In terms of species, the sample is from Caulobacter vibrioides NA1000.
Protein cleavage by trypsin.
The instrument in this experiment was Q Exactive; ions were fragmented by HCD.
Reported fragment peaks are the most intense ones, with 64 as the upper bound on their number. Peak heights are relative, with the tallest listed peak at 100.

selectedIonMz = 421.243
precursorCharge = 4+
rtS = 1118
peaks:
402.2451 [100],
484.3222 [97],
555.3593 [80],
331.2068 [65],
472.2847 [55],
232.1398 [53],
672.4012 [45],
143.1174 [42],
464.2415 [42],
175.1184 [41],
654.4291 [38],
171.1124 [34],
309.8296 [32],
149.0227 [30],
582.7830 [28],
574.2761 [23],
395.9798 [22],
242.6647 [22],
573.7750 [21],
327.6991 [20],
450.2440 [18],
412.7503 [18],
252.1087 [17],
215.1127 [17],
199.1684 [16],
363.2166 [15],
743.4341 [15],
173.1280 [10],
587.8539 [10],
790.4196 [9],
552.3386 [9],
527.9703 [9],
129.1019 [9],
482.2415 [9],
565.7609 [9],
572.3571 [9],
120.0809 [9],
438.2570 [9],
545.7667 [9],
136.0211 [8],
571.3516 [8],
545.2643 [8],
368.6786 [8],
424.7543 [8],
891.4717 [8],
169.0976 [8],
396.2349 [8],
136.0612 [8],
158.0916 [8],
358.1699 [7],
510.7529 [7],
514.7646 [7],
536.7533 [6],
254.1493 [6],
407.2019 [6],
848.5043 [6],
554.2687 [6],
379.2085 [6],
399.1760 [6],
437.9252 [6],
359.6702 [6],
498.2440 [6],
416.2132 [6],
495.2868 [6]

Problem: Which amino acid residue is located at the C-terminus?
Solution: It is arginine (R).

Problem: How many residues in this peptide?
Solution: 17 amino acid residues.

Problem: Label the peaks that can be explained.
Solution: 175.1184 -> y1, 484.3222 -> y4, 242.6647 -> y4^2, 555.3593 -> y5, 654.4291 -> y6, 848.5043 -> y8, 424.7543 -> y8^2, 552.3386 -> y11^2, 587.8539 -> y12^2, 437.9252 -> y13^3, 495.2868 -> y15^3, 395.9798 -> y16^4, 891.4717 -> b10, 514.7646 -> b11^2, 158.0916 -> y1-NH3, 171.1124 -> a2, 379.2085 -> ALGH internal, 407.2019 -> PATH internal, 438.2570 -> y13^3 isotope

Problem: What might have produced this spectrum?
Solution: TPATHAAALGHVAPLVR [99%]